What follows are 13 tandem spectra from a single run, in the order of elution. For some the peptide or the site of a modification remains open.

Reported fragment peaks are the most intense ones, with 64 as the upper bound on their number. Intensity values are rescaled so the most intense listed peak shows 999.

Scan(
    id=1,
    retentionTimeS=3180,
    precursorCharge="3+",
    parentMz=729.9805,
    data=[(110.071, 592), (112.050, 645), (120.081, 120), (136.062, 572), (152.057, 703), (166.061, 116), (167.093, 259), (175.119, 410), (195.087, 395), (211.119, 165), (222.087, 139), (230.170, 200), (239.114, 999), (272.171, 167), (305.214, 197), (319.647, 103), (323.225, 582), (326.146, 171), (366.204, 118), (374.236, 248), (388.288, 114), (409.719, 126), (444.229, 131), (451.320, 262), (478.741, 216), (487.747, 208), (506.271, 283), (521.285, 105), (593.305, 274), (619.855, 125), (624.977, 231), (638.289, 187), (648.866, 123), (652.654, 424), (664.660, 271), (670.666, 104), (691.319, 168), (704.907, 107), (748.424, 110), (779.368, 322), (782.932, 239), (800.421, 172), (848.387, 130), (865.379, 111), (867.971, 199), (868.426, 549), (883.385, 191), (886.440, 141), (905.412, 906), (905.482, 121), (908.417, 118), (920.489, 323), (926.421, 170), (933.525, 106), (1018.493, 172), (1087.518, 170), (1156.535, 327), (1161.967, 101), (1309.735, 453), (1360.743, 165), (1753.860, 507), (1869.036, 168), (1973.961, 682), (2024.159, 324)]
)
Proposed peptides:
- [TMTpro]-THSTSS[Phospho]SIGS[Phospho]GESPFSR, probability 75%
- [TMTpro]-THSTSSS[Phospho]IGS[Phospho]GESPFSR, probability 10%
- [TMTpro]-THSTS[Phospho]SSIGS[Phospho]GESPFSR, probability 10%
Too few site-determining ions to place the modification firmly.
Fragment ions, taking the likeliest candidate: y9-H3PO4 = 905.412; H immonium = 110.071; y1 = 175.119; y7 = 779.368; y4 = 506.271; y5 = 593.305; b7-H3PO4^2+ = 487.747; intact tag = 305.214; y10-H3PO4 = 1018.493; b5-H2O = 800.421; int(HST) = 326.146; b6-H3PO4^2+ = 444.229; y8-H3PO4 = 848.387; b5^2+ = 409.719; F immonium = 120.081; b4^2+ = 366.204

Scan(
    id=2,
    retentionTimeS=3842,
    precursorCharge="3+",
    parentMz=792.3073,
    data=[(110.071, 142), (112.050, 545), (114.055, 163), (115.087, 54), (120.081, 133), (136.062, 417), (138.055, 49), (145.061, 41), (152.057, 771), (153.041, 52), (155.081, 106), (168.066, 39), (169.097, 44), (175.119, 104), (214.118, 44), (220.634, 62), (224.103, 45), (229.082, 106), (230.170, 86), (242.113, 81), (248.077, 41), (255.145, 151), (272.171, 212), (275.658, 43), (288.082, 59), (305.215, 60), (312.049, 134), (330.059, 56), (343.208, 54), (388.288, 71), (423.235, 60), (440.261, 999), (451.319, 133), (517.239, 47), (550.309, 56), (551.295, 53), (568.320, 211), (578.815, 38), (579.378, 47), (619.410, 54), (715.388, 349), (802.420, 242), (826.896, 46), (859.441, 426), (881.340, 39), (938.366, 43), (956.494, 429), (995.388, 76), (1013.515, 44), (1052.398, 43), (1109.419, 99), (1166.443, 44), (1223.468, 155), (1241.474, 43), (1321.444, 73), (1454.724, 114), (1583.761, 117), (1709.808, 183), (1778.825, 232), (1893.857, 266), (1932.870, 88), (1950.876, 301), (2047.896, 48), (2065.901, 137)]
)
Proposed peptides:
- [Acetyl]-ADGDS[Phospho]GS[Phospho]ERGGGGGGPGSFQPAPR, probability 99%
Fragment ions: y4 = 440.261; y9 = 956.494; y8 = 859.441; y6 = 715.388; y7 = 802.420; y2 = 272.171; y5 = 568.320; y19-H3PO4 = 1709.808; b1 = 114.055; y2-NH3 = 255.145; F immonium = 120.081; y17 = 1583.761; y16 = 1454.724; b2 = 229.082; int(GP) = 155.081; y1 = 175.119; int(PGS) = 242.113; b15-H3PO4 = 1321.444; y4^2+ = 220.634; y4-NH3 = 423.235; int(DGD) = 288.082; y3 = 343.208; y5-NH3 = 551.295; int(PGSFQ) = 517.239; y18-H3PO4^2+ = 826.896; int(PGS-H2O) = 224.103; int(PA) = 169.097; y10 = 1013.515; int(GS) = 145.061

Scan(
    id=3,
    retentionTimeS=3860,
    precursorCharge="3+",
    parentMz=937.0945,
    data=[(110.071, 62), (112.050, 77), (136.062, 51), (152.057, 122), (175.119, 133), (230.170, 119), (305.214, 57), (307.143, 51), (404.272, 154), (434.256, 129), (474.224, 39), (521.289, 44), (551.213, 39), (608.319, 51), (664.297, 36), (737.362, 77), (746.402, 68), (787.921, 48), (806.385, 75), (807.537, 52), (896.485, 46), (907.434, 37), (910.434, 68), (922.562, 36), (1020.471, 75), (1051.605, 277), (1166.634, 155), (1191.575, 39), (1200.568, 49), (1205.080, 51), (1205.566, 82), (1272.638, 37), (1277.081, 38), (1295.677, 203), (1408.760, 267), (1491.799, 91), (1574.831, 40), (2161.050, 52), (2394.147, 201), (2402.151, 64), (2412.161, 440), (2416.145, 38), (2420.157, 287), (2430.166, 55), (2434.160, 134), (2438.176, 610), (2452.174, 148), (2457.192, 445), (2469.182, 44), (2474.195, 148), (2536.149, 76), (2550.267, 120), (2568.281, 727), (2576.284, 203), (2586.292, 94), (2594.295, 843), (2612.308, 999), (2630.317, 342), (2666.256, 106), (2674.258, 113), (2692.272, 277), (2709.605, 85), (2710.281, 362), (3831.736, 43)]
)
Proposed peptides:
- [TMTpro]-ESSES[Phospho]TNTT[Phospho]IEDEDTK[TMTpro]VR, probability 80%
- [TMTpro]-ESSEST[Phospho]NTT[Phospho]IEDEDTK[TMTpro]VR, probability 10%
Too few site-determining ions to place the modification firmly.
Fragment ions, taking the likeliest candidate: y6 = 1051.605; y9 = 1408.760; y8 = 1295.677; y7 = 1166.634; y4^2+ = 404.272; y1 = 175.119; b1 = 434.256; y10-H3PO4 = 1491.799; b4 = 737.362; b5-H3PO4 = 806.385; y10-H3PO4^2+ = 746.402; intact tag = 305.214; y4 = 807.537; b3 = 608.319; b2 = 521.289; b6-H3PO4 = 907.434; y5 = 922.562

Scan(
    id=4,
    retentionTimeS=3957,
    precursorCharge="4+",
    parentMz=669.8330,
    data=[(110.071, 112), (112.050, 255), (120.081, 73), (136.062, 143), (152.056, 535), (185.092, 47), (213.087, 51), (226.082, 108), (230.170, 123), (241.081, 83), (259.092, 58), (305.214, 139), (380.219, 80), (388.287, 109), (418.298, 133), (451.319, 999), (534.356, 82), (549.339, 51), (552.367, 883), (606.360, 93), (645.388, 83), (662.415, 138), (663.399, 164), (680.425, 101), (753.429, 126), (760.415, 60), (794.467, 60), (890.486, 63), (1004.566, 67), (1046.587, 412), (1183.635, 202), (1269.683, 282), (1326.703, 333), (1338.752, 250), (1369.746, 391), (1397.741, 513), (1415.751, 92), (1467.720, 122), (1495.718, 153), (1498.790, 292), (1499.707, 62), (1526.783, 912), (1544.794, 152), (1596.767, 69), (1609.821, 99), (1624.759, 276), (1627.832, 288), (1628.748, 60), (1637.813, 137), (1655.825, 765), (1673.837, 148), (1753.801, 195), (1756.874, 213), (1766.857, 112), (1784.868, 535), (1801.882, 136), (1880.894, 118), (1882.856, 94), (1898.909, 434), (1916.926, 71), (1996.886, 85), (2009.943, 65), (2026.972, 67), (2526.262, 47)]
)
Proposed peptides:
- [TMTpro]-IMGFHRPGS[Phospho]GAEEENQTK[TMTpro], probability 99%
Fragment ions: y1 = 451.319; b12-H3PO4 = 1526.783; y2 = 552.367; b13-H3PO4 = 1655.825; b14-H3PO4 = 1784.868; b11-H3PO4 = 1397.741; b15-H3PO4 = 1898.909; b6 = 1046.587; b10-H3PO4 = 1326.703; b9-H3PO4 = 1269.683; b12 = 1624.759; b8-NH3 = 1183.635; b13 = 1753.801; y3-NH3 = 663.399; b11 = 1495.718; intact tag = 305.214; y3-H2O = 662.415; b1 = 418.298; b4 = 753.429; a11 = 1467.720; H immonium = 110.071; y3 = 680.425; b14 = 1882.856; b3 = 606.360; b15 = 1996.886; int(EE-H2O) = 241.081; y2-H2O = 534.356; F immonium = 120.081; a12 = 1596.767; b16-H3PO4 = 2026.972; b5 = 890.486; y4 = 794.467; int(EE) = 259.092; b2 = 549.339

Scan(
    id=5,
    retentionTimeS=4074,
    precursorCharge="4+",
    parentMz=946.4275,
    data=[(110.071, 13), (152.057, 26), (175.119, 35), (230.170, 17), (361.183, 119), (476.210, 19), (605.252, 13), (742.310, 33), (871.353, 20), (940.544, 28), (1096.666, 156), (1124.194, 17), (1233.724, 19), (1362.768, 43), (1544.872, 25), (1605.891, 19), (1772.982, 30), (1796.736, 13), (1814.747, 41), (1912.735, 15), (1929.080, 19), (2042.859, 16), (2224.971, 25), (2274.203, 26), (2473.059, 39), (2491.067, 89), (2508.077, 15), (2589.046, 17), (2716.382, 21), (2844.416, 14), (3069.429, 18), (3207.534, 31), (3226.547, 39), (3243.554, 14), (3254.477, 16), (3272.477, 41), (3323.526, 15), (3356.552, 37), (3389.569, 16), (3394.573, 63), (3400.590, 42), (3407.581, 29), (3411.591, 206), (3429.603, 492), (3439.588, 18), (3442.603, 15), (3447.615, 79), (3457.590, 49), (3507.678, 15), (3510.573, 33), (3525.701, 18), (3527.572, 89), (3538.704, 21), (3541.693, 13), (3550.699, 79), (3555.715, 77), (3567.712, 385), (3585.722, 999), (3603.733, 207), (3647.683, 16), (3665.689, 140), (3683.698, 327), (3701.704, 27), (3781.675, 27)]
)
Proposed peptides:
- [TMTpro]-MK[TMTpro]LDHELS[Phospho]LDRESEAGTGSS[Phospho]EHEDGER, probability 35%
- [TMTpro]-MK[TMTpro]LDHELS[Phospho]LDRESEAGTGS[Phospho]SEHEDGER, probability 30%
- [TMTpro]-MK[TMTpro]LDHELS[Phospho]LDRESEAGT[Phospho]GSSEHEDGER, probability 15%
- [TMTpro]-MK[TMTpro]LDHELS[Phospho]LDRES[Phospho]EAGTGSSEHEDGER, probability 10%
Too few site-determining ions to place the modification firmly.
Fragment ions, taking the likeliest candidate: b4 = 1096.666; y3 = 361.183; b6 = 1362.768; y17-H3PO4 = 1814.747; y1 = 175.119; b26-H3PO4 = 3510.573; y6 = 742.310; b10-H3PO4 = 1772.982; b14-H3PO4 = 2274.203; b8-H3PO4 = 1544.872; y7 = 871.353; b11-H3PO4 = 1929.080; b5 = 1233.724; y4 = 476.210; y23-H3PO4 = 2589.046; y19-H3PO4 = 2042.859; y17 = 1912.735; y5 = 605.252; H immonium = 110.071

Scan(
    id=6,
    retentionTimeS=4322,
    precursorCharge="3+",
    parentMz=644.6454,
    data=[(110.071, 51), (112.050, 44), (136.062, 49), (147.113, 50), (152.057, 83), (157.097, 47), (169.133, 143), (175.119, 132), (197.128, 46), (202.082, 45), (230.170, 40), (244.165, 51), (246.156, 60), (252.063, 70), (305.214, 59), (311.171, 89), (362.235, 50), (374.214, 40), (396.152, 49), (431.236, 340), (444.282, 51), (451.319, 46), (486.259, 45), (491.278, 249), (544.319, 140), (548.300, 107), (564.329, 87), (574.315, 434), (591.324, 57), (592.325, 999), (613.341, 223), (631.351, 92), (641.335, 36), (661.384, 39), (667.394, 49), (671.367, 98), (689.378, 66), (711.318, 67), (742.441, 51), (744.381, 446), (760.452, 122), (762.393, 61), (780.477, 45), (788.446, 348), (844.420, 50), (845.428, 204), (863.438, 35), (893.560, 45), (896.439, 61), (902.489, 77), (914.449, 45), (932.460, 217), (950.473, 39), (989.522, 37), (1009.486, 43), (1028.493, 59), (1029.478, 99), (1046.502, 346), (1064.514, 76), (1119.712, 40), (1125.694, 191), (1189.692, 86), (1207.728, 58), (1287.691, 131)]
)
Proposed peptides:
- [TMTpro]-GETPVNSTMS[Phospho]IGQAR, probability 90%
- [TMTpro]-GETPVNST[Phospho]MSIGQAR, probability 5%
Too few site-determining ions to place the modification firmly.
Fragment ions, taking the likeliest candidate: b3 = 592.325; y7-H3PO4 = 744.381; b3-H2O = 574.315; b5 = 788.446; y10-H3PO4 = 1046.502; y4 = 431.236; b2 = 491.278; y6-H3PO4 = 613.341; y9-H3PO4 = 932.460; y8-H3PO4 = 845.428; int(PV-CO) = 169.133; y5 = 544.319; y1 = 175.119; a5 = 760.452; b4-H2O = 671.367; int(PVN) = 311.171; a3 = 564.329; b6 = 902.489; y6 = 711.318; b4 = 689.378; y2 = 246.156; intact tag = 305.214; b1 = 362.235; int(PV) = 197.128; int(NS) = 202.082; y3 = 374.214; a4 = 661.384; b7 = 989.522

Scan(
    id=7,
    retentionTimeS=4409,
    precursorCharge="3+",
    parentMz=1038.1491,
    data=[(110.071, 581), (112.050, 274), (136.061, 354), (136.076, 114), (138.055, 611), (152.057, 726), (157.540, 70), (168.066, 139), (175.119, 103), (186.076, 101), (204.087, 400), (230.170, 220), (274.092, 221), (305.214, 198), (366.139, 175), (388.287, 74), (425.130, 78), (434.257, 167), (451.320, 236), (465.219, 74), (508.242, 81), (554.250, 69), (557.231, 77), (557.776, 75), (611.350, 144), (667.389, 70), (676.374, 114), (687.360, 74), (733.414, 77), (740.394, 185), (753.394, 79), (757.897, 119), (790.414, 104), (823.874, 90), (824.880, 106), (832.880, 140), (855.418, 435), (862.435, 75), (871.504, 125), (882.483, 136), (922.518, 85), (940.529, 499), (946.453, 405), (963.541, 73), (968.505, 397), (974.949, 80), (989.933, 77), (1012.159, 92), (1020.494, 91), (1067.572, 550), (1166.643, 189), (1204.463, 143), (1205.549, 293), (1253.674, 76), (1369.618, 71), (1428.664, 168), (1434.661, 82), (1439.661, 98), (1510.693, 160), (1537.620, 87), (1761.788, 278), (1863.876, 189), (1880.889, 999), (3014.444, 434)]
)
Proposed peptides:
- [TMTpro]-ES[Phospho]NSNQC[Carbamidomethyl]VYAAHNSVVIDEC[Carbamidomethyl]K[TMTpro], probability 55%
- [TMTpro]-ESNS[Phospho]NQC[Carbamidomethyl]VYAAHNSVVIDEC[Carbamidomethyl]K[TMTpro], probability 40%
Too few site-determining ions to place the modification firmly.
Fragment ions, taking the likeliest candidate: H immonium = 110.071; y6 = 1067.572; y4 = 855.418; b6-H3PO4 = 946.453; y5 = 968.505; b8-H3PO4 = 1205.549; b13-H3PO4 = 1761.788; y1 = 451.320; intact tag = 305.214; y7 = 1166.643; y3 = 740.394; b1 = 434.257; b11-H3PO4 = 1510.693; y2 = 611.350; b7 = 1204.463; Y immonium = 136.076; b10-H3PO4 = 1439.661; b10 = 1537.620; y8 = 1253.674

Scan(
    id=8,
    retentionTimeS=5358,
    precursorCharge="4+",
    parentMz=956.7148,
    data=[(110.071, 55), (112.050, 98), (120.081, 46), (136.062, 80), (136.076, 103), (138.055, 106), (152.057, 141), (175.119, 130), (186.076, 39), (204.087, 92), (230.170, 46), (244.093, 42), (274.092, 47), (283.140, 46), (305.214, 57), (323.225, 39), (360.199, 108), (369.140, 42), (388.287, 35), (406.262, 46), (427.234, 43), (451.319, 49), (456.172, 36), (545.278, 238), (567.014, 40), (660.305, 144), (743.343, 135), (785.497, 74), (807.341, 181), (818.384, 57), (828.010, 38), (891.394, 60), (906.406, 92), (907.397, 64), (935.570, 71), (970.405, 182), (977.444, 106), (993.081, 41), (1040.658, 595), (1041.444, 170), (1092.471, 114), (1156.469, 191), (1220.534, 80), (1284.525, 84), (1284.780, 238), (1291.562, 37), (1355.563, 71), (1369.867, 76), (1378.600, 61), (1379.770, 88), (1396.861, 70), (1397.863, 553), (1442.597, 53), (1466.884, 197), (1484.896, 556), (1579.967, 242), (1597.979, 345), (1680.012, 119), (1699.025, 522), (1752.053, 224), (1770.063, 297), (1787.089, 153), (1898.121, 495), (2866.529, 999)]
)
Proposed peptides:
- [TMTpro]-TTTK[TMTpro]PFISITAQSS[Phospho]TESAQDAYM[Oxidation]DGQGQR, probability 65%
- [TMTpro]-TTTK[TMTpro]PFISITAQSST[Phospho]ESAQDAYM[Oxidation]DGQGQR, probability 20%
- [TMTpro]-TTTK[TMTpro]PFISITAQS[Phospho]STESAQDAYM[Oxidation]DGQGQR, probability 5%
Too few site-determining ions to place the modification firmly.
Fragment ions, taking the likeliest candidate: b4 = 1040.658; b8 = 1484.896; b7 = 1397.863; b10 = 1699.025; b12 = 1898.121; b9 = 1597.979; b11 = 1770.063; b9-H2O = 1579.967; b6 = 1284.780; y5 = 545.278; b11-H2O = 1752.053; b8-H2O = 1466.884; y10 = 1156.469; y8 = 970.405; y7 = 807.341; y9 = 1041.444; y6 = 660.305; y7-CH4SO = 743.343; y1 = 175.119; y10-CH4SO = 1092.471; y3 = 360.199; y9-CH4SO = 977.444; Y immonium = 136.076; y8-CH4SO = 906.406; y11 = 1284.525; y11-CH4SO = 1220.534; a7 = 1369.867; y12 = 1355.563; y13-CH4SO = 1378.600; intact tag = 305.214; y13 = 1442.597; F immonium = 120.081; b1 = 406.262; int(QD) = 244.093; b13^2+ = 993.081; y12-CH4SO = 1291.562

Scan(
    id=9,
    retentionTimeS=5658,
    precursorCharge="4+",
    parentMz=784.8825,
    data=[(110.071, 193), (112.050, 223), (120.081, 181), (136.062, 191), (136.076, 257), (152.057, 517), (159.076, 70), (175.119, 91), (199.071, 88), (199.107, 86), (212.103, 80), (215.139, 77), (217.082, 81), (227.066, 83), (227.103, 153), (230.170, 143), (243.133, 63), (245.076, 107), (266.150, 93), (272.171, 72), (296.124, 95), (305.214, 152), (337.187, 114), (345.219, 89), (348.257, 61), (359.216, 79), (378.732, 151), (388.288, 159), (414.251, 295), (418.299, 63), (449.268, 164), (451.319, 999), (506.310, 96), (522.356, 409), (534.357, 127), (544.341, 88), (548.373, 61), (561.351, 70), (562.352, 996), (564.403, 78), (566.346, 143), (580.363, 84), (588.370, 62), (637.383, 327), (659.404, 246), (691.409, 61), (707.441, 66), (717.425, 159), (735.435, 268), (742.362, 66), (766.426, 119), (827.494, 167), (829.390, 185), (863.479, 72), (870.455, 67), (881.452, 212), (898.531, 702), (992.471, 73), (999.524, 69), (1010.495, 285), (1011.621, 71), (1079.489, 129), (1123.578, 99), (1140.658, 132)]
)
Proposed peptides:
- [TMTpro]-GSLPPAALESSDS[Phospho]TNTTIEDEDAK[TMTpro], probability 25%
- [TMTpro]-GSLPPAALESS[Phospho]DSTNTTIEDEDAK[TMTpro], probability 25%
- [TMTpro]-GSLPPAALES[Phospho]SDSTNTTIEDEDAK[TMTpro], probability 20%
- [TMTpro]-GSLPPAALESSDST[Phospho]NTTIEDEDAK[TMTpro], probability 10%
Too few site-determining ions to place the modification firmly.
Fragment ions, taking the likeliest candidate: y1 = 451.319; b3 = 562.352; b7 = 898.531; y2 = 522.356; y3 = 637.383; y6 = 1010.495; b4 = 659.404; y5 = 881.452; b6 = 827.494; b2 = 449.268; intact tag = 305.214; b9 = 1140.658; a3 = 534.357; y4 = 766.426; int(PPAA) = 337.187; int(ED) = 245.076; y7 = 1123.578; int(PPA) = 266.150; int(ES-H2O) = 199.071; b3-H2O = 544.341; int(ED-H2O) = 227.066; int(ES) = 217.082; int(TI) = 215.139; b8 = 1011.621; int(LE) = 243.133

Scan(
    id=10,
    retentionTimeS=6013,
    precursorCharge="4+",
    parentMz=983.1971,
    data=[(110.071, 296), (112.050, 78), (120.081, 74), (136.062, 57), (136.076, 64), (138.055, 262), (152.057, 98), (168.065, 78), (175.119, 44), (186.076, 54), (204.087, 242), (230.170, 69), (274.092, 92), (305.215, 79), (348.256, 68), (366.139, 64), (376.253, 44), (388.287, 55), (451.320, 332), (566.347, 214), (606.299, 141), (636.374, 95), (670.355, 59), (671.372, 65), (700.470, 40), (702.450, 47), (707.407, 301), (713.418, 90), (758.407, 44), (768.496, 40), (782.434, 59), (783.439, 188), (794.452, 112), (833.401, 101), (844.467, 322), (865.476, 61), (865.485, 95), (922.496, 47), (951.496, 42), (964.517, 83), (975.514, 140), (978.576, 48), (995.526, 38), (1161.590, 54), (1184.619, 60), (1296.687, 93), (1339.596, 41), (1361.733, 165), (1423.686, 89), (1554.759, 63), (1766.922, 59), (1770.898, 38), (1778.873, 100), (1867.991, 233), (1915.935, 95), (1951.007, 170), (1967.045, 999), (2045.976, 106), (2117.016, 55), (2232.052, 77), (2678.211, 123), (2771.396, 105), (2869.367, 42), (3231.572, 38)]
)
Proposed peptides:
- [TMTpro]-MTVAHMWFDNQIHEADTTEDQSGTS[Phospho]FDK[TMTpro], probability 65%
- [TMTpro]-MTVAHMWFDNQIHEADTTEDQS[Phospho]GTSFDK[TMTpro], probability 10%
Too few site-determining ions to place the modification firmly.
Fragment ions, taking the likeliest candidate: y1 = 451.320; b5 = 844.467; b4 = 707.407; H immonium = 110.071; y2 = 566.347; b6 = 975.514; b11^2+ = 833.401; b12 = 1778.873; b3 = 636.374; b13 = 1915.935; y3 = 713.418; b9 = 1423.686; intact tag = 305.215; F immonium = 120.081; y4-H3PO4 = 782.434; b7 = 1161.590

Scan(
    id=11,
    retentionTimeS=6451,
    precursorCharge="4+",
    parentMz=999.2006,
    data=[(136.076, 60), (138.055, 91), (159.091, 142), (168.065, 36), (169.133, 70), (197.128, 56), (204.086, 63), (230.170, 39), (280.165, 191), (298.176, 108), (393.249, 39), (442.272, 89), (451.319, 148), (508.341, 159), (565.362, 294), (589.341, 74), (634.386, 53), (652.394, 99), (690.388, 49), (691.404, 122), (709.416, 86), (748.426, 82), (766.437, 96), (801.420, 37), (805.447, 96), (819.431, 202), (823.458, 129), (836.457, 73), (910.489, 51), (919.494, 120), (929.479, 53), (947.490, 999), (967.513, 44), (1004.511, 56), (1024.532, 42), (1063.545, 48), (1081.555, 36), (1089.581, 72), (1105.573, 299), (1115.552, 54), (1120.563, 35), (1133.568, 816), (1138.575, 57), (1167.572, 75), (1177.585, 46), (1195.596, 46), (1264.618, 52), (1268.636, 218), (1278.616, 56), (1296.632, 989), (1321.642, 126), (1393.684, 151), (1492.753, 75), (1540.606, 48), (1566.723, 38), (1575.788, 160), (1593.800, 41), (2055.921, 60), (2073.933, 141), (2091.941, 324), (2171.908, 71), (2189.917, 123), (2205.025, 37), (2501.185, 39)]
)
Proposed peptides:
- [TMTpro]-HFTEQWYPVTLPTGSGGS[Phospho]GGMGS[Phospho]GGGGGSGGGSGGK[TMTpro], probability 40%
- [TMTpro]-HFTEQWYPVTLPTGS[Phospho]GGSGGMGS[Phospho]GGGGGSGGGSGGK[TMTpro], probability 40%
- [TMTpro]-HFTEQWYPVTLPT[Phospho]GSGGSGGMGS[Phospho]GGGGGSGGGSGGK[TMTpro], probability 20%
Too few site-determining ions to place the modification firmly.
Fragment ions, taking the likeliest candidate: b5 = 947.490; b7 = 1296.632; b6 = 1133.568; a6 = 1105.573; y3 = 565.362; a7 = 1268.636; b4 = 819.431; int(PVT-H2O) = 280.165; b10-H2O = 1575.788; y2 = 508.341; b8 = 1393.684; y1 = 451.319; W immonium = 159.091; y7 = 823.458; y15-H3PO4 = 1321.642; y25-H3PO4 = 2189.917; y5-H2O = 691.404; a5 = 919.494; int(PVT) = 298.176; y4 = 652.394; y7-H2O = 805.447; y6 = 766.437; b1 = 442.272; y5 = 709.416; y6-H2O = 748.426; b9 = 1492.753; b2 = 589.341; int(PV-CO) = 169.133; Y immonium = 136.076; y12 = 1138.575; int(PV) = 197.128; b7-H2O = 1278.616; b6-H2O = 1115.552; y4-H2O = 634.386; b5-H2O = 929.479; y14-H3PO4 = 1264.618; y8 = 910.489; b3 = 690.388; y11-H2O = 1063.545; y13 = 1195.596; y13-H2O = 1177.585; y9 = 967.513; y10 = 1024.532; b10 = 1593.800; y18-H3PO4 = 1566.723; b4-H2O = 801.420; y11 = 1081.555; y12-H2O = 1120.563

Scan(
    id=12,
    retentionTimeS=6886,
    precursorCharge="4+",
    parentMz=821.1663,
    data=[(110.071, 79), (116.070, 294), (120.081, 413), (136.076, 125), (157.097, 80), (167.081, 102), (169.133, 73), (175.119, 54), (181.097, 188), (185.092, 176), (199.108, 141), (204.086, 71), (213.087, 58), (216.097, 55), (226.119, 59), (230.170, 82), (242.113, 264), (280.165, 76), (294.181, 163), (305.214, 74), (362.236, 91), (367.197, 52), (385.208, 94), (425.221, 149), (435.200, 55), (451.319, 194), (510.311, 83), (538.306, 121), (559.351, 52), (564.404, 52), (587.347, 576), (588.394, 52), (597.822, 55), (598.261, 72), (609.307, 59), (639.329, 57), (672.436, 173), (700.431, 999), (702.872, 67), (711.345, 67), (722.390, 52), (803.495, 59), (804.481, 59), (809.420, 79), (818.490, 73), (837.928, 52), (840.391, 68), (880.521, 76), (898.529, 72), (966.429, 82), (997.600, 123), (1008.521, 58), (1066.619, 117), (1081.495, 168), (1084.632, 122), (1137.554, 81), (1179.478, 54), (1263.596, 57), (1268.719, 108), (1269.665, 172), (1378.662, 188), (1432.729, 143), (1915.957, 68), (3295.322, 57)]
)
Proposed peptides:
- [TMTpro]-GPQLPTVSPSPPVMIPTVPHAEYIEGS[Phospho]P, probability 90%
Fragment ions: b4 = 700.431; b3 = 587.347; y1 = 116.070; y3-H3PO4 = 242.113; y13-H3PO4 = 1378.662; int(PT-H2O) = 181.097; y2-H3PO4 = 185.092; a4 = 672.436; y10-H3PO4 = 1081.495; int(PPV) = 294.181; int(PPVM) = 425.221; int(PT) = 199.108; Y immonium = 136.076; b7 = 997.600; b8 = 1084.632; int(PPVMI) = 538.306; b8-H2O = 1066.619; b10 = 1268.719; int(PTVS) = 385.208; b1 = 362.236; H immonium = 110.071; b6-H2O = 880.521; intact tag = 305.214; b6 = 898.529; int(PHAEY) = 598.261; y18-H3PO4 = 1915.957; int(PHAEYI) = 711.345; int(PQ) = 226.119; int(PSPPVM) = 609.307; int(PHAE) = 435.200; y10 = 1179.478; a3 = 559.351

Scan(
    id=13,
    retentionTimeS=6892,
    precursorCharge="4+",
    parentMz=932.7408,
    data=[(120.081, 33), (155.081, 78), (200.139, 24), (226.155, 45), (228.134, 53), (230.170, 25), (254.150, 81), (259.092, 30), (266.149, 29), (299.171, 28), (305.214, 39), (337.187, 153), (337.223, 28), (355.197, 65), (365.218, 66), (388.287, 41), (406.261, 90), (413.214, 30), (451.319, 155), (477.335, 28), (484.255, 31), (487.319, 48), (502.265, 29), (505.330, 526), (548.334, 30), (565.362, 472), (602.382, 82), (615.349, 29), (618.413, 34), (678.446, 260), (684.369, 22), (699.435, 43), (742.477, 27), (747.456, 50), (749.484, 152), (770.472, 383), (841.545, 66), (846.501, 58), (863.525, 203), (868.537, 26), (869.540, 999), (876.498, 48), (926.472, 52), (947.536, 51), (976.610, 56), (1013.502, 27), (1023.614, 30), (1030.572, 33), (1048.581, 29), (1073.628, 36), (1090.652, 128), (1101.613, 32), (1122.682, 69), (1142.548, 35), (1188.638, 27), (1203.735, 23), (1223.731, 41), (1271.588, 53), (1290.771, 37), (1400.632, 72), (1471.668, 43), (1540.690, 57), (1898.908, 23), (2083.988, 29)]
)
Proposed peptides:
- [TMTpro]-TVPPAVPGVTFLSGGQS[Phospho]EEEASINLNAINK[TMTpro], probability 50%
- [TMTpro]-TVPPAVPGVTFLS[Phospho]GGQSEEEASINLNAINK[TMTpro], probability 45%
Too few site-determining ions to place the modification firmly.
Fragment ions, taking the likeliest candidate: b6 = 869.540; b2 = 505.330; y2 = 565.362; b5 = 770.472; y3 = 678.446; y5 = 863.525; y1 = 451.319; y4 = 749.484; y7 = 1090.652; b1 = 406.261; b3 = 602.382; int(VPG) = 254.150; int(PG) = 155.081; b9 = 1122.682; int(VPPA) = 365.218; a6 = 841.545; int(PGVT) = 355.197; y5-NH3 = 846.501; y6 = 976.610; int(IN) = 228.134; b2-H2O = 487.319; b4 = 699.435; b10 = 1223.731; intact tag = 305.214; y9 = 1290.771; y7-NH3 = 1073.628; F immonium = 120.081; int(NLNA) = 413.214; int(EE) = 259.092; b8 = 1023.614; y2-NH3 = 548.334; int(PGVTFL) = 615.349; int(PGVTF) = 502.265; y16-NH3 = 2083.988; int(PPA) = 266.149; int(LNA) = 299.171; a2 = 477.335; y15-H2O^2+ = 1013.502; a5 = 742.477; int(IN-CO) = 200.139; y8 = 1203.735; y14-NH3 = 1898.908

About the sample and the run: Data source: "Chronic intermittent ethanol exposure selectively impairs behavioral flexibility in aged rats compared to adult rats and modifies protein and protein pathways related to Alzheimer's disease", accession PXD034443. Species: Rattus norvegicus. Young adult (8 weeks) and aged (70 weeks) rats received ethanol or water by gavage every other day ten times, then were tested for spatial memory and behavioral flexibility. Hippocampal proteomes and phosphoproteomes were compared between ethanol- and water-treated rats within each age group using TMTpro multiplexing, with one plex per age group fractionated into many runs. Experimental condition: material: hippocampus; time: young adult (8 weeks old at start); extract: phosphopeptide enrichment; tmt mix: ethanol gavage and water gavage rats; fraction: 10. Proteolysis: trypsin. Spectra were acquired on Q Exactive HF.